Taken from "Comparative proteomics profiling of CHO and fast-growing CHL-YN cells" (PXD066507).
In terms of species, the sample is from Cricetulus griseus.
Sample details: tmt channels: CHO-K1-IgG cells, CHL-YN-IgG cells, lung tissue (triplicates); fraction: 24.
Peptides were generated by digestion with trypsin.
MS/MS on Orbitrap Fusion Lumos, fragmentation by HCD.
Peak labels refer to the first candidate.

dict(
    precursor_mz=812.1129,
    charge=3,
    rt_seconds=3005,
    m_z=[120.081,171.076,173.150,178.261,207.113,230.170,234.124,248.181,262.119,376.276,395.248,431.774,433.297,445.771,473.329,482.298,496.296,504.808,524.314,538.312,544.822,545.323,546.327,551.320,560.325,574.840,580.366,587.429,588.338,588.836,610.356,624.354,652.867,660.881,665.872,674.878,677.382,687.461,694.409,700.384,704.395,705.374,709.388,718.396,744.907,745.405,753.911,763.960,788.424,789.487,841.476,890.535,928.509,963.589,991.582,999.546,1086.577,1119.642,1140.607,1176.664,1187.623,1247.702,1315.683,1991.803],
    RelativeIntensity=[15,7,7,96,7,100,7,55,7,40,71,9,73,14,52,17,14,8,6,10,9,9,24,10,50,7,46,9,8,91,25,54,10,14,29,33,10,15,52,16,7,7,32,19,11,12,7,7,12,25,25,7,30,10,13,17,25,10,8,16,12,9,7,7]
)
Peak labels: [(376.276, "y1 +K(+229.16)"), (433.297, "y2 +G"), (580.366, "y3 +F"), (694.409, "y4 +N"), (841.476, "y5 +F"), (928.509, "y6 +S"), (999.546, "y7 +A"), (1086.577, "y8 +S"), (1187.623, "y9 +T"), (1315.683, "y11 +GA"), (587.429, "b1 +(+229.16)-K(+229.16)"), (789.487, "b3 +SD"), (395.248, "b3^2"), (890.535, "b4 +T"), (445.771, "b4^2"), (991.582, "b5 +T"), (496.296, "b5^2"), (1119.642, "b6 +Q"), (560.325, "b6^2"), (1176.664, "b7 +G"), (588.836, "b7^2"), (1247.702, "b8 +A"), (624.354, "b8^2"), (674.878, "b9^2 +T"), (718.396, "b10^2 +S"), (753.911, "b11^2 +A"), (677.382, "y4-NH3"), (551.320, "b6-H2O^2"), (665.872, "b9-H2O^2"), (709.388, "b10-H2O^2"), (744.907, "b11-H2O^2"), (745.405, "b11-NH3^2"), (788.424, "b12-H2O^2"), (963.589, "a5"), (234.124, "int FN-CO"), (262.119, "int FN"), (120.081, "F immonium"), (230.170, "whole tag")]
Candidate peptides: {"(+229.16)-K(+229.16)SDTTQGATSASFNFGK(+229.16)": "99%"}
PTMs: a TMT 6/10/11-plex tag on the N-terminus, a TMT 6/10/11-plex tag on K1 and a TMT 6/10/11-plex tag on K17
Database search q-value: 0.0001